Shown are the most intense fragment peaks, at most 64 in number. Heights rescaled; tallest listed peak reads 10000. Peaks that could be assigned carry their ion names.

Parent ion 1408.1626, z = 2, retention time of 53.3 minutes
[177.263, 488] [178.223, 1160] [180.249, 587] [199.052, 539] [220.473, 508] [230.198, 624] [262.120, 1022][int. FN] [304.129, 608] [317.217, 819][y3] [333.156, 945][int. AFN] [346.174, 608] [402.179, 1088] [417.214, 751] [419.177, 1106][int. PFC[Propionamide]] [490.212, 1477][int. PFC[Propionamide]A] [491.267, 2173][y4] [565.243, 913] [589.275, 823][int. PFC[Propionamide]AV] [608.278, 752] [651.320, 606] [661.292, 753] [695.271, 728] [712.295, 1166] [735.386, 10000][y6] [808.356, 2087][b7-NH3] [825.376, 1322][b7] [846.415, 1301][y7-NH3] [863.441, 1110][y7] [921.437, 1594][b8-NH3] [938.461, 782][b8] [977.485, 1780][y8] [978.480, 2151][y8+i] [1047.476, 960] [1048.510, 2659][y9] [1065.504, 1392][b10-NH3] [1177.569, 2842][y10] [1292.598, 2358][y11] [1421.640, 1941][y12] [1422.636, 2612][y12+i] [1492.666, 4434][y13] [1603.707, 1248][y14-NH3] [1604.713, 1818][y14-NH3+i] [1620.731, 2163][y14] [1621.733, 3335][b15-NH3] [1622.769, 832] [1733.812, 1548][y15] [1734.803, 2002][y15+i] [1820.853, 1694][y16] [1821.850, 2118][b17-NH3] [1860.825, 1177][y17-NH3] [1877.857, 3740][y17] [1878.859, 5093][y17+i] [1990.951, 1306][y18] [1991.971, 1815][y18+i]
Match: IAFNSYELGSLQAEDEANQPFC[Propionamide]AVK
Estimated probability: 75%
Not ruled out: none of these 25%
Measured neutral mass: 2814.311 Da

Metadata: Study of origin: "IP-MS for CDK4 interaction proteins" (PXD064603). Source organism: Homo sapiens. Sample details: strain: HEK-293T; material: cells; genotype: Flag empty vector; treatment: anti-Flag immunoprecipitation; time: 48 h after transfection; extract: Flag M2-agarose pull-down, SDS-PAGE. The protease used was trypsin. Mass spectrometer Orbitrap Fusion Lumos, fragmentation HCD.